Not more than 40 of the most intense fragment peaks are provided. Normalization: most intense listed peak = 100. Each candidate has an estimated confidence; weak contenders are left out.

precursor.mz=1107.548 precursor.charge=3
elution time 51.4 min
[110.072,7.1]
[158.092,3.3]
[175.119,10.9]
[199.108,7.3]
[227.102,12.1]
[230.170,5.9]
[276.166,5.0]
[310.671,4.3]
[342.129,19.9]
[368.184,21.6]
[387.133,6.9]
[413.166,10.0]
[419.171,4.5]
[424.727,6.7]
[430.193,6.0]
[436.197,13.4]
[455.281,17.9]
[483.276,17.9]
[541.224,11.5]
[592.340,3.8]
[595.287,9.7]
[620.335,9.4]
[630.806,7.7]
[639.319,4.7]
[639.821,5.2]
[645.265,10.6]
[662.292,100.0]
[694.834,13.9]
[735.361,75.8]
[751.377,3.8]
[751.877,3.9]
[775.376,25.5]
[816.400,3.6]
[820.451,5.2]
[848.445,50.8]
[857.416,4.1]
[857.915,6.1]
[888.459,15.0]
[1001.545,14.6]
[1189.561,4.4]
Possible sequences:
1. [+229.1629]-DGVHDIPEDAQ[-17.0265]LETAENSSVIIIPEC[+57.0215]TR: 30%
2. [+229.1629]-DGVHDIPEDAQLETAEN[-17.0265]SSVIIIPEC[+57.0215]TR: 5%
The doubt is over which residue is modified.
Observed mass: 3319.622 Da
Fragment matches (first sequence):
y_5 662.292
b_5-H2O 735.361
b_6-H2O 848.445
y_6 775.376
b_5-H2O++ 368.184
int(PED) 342.129
b_3-H2O 483.276
y_7 888.459
y_8 1001.545
y_3 436.197
int(PE) 227.102
y_1 175.119
y_5-NH3 645.265
int(PEDA) 413.166
b_9-H2O++ 595.287
b_4-H2O 620.335
b_10-H2O++ 630.806
int(PE-CO) 199.108
Imm-H 110.072
int(PEC[+57.0215]) 387.133
b_6-H2O++ 424.727
b_14-H2O++ 857.915
tag ion 230.170
y_2 276.166
y_3-NH3 419.171
b_9-H2O 1189.561
b_4-H2O++ 310.671
y_1-NH3 158.092

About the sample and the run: The sample comes from Mus musculus. Recorded for this sample: strain: C57BL/6 background; material: tibialis anterior muscle; health: mixed: healthy and Duchenne muscular dystrophy models; time: 16 weeks of age; multiplexed genotypes: wild type, mdx, mdx52 (3 mice each); fraction: IEF fraction 07. Enzyme used for proteolysis: trypsin. Instrument and fragmentation method: Q Exactive, HCD.